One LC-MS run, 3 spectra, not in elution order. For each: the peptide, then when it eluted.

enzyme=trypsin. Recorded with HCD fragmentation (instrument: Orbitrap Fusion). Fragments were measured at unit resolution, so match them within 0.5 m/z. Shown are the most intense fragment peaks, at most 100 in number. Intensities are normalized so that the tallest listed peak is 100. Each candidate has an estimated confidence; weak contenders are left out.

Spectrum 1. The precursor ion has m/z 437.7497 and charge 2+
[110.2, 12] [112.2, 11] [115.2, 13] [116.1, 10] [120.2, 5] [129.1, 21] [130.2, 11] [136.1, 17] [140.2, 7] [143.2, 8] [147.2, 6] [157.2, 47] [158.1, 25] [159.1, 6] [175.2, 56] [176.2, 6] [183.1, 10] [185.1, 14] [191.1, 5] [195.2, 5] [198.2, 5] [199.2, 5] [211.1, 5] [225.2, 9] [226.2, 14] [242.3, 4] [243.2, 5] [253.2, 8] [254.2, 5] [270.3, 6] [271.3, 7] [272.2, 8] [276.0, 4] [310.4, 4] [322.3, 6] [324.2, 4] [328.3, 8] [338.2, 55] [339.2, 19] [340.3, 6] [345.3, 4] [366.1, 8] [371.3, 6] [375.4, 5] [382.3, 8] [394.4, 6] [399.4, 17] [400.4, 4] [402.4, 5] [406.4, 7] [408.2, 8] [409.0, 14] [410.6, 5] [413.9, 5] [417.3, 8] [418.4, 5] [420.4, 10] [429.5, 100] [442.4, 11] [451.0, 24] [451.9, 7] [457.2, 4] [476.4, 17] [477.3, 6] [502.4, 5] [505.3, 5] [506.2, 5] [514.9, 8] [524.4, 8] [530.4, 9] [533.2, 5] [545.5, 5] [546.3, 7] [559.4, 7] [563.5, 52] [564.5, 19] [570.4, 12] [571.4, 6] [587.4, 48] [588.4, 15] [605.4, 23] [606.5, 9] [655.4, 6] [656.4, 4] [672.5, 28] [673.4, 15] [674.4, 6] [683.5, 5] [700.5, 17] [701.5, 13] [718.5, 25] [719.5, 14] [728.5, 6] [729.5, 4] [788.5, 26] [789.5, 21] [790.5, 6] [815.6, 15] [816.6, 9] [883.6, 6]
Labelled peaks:
y1: 175.2
b5: 587.4
y1-H2O: 157.2
a6: 672.5
y6: 718.5
y5: 605.4
a1: 129.1
y4: 476.4
b3: 399.4
b6: 700.5
y6+i: 719.5
b5-NH3: 570.4
b4: 530.4
y5+i: 606.5
y3-NH3: 328.3
b3-NH3: 382.3
b2-NH3: 253.2
y2-NH3: 271.3
a5: 559.4
y4+i: 477.3
a3: 371.3
b5-NH3+i: 571.4
a4: 502.4
b6-NH3: 683.5
b3+i: 400.4
a2: 242.3
y3: 345.3
Best match: RLEMGIR
Probability: 0.99
Elution time: 30.0 minutes

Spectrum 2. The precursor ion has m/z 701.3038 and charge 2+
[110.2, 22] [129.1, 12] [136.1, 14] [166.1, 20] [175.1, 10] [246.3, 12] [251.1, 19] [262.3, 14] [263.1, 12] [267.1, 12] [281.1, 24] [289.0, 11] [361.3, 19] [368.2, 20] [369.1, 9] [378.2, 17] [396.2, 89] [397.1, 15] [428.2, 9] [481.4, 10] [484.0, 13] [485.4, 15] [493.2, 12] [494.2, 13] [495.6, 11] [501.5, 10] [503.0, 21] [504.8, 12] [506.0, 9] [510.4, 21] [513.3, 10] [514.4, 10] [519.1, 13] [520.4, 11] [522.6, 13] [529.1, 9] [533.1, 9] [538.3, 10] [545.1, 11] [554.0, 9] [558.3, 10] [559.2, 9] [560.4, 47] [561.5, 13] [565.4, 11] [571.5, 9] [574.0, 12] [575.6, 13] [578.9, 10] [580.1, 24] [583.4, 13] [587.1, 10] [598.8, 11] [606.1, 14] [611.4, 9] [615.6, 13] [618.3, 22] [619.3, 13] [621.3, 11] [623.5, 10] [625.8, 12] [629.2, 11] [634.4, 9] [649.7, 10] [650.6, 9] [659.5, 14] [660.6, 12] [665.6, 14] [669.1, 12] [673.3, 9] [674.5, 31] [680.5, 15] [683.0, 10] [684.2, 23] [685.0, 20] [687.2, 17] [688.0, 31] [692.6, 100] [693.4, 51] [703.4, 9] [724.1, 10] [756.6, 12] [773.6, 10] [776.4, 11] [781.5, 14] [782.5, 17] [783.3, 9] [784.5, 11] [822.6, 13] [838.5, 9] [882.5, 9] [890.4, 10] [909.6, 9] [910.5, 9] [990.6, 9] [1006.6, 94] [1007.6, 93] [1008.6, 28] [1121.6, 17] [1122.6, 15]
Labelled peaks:
precursor-H2O^2: 692.6
y8: 1006.6
b3: 396.2
b2: 281.1
imm H: 110.2
a3: 368.2
b1: 166.1
y3: 361.3
b3-H2O: 378.2
y9: 1121.6
b3+i: 397.1
y2: 262.3
imm Y: 136.1
y6: 781.5
b4: 493.2
b5: 621.3
y1: 175.1
y7: 909.6
Best match: (fo)-HDDPQYQEVSR
Probability: 0.85
Elution time: 32.2 minutes

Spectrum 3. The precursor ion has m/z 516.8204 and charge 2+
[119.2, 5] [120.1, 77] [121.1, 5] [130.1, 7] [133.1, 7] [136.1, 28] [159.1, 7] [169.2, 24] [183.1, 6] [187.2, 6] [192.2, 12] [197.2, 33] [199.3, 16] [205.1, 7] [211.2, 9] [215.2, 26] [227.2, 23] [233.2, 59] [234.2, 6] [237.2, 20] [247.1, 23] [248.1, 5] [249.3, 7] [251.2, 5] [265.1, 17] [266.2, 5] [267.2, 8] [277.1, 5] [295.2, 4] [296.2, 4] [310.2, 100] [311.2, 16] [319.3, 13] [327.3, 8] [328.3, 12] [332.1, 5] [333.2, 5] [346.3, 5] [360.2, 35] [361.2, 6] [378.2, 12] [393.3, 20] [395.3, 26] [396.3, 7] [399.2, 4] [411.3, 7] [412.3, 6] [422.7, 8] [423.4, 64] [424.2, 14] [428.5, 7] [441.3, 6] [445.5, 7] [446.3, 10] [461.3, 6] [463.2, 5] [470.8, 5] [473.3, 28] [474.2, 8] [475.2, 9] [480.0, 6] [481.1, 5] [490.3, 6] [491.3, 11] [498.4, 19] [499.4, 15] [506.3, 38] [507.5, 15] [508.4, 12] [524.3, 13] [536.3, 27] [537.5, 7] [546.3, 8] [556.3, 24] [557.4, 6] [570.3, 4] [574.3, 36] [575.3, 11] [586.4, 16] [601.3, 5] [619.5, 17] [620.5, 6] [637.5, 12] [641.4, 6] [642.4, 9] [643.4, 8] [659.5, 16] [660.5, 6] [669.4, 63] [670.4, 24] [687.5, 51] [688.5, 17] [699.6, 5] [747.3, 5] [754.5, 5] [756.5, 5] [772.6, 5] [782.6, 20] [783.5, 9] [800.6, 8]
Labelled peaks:
y1: 120.1
b6-H2O: 669.4
y2: 233.2
b6: 687.5
b5: 574.3
b3-H2O: 360.2
y2-H2O: 215.2
b5-H2O: 556.3
b6-H2O+i: 670.4
b2-H2O: 247.1
a2: 237.2
b7-H2O: 782.6
b6+i: 688.5
b2: 265.1
b3: 378.2
b5+i: 575.3
b4: 475.2
b7-H2O+i: 783.5
b7: 800.6
b5-H2O+i: 557.4
b3-H2O+i: 361.2
y4-H2O: 441.3
y3: 346.3
Best match: YTLPVLILT
Probability: 0.99
Elution time: 130.1 minutes